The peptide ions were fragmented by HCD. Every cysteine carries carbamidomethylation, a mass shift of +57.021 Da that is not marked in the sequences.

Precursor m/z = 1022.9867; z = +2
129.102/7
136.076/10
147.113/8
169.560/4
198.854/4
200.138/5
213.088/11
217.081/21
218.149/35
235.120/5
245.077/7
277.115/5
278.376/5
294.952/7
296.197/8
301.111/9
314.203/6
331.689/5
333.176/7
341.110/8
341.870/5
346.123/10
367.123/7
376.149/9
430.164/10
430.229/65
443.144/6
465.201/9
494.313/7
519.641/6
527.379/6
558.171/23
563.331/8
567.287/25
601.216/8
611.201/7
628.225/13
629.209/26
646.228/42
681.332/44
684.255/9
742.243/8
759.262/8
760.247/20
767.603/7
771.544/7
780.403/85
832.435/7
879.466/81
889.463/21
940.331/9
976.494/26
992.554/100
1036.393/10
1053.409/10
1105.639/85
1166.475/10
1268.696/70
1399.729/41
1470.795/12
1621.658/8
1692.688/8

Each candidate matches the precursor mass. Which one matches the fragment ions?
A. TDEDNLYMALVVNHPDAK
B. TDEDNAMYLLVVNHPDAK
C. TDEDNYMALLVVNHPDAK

B
Ion matches (b and y): 13 for A, 17 for B and 15 for C.

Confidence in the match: 99%
Fragment ions: y1-18 129.102 | Imm-Y 136.076 | y1 147.113 | y2-18 200.138 | PD internal 213.088 | b2 217.081 | y2 218.149 | HP internal 235.120 | DE internal 245.077 | DNA internal 301.111 | y3 333.176 | b3 346.123 | y4 430.229 | b4-18 443.144 | b5-17 558.171 | y5 567.287 | b6-18 628.225 | b6-17 629.209 | b6 646.228 | y6 681.332 | b7-18 759.262 | b7-17 760.247 | y7 780.403 | y8 879.466 | b8 940.331 | y9 992.554 | b9-17 1036.393 | b9 1053.409 | y10 1105.639 | y11 1268.696 | y12 1399.729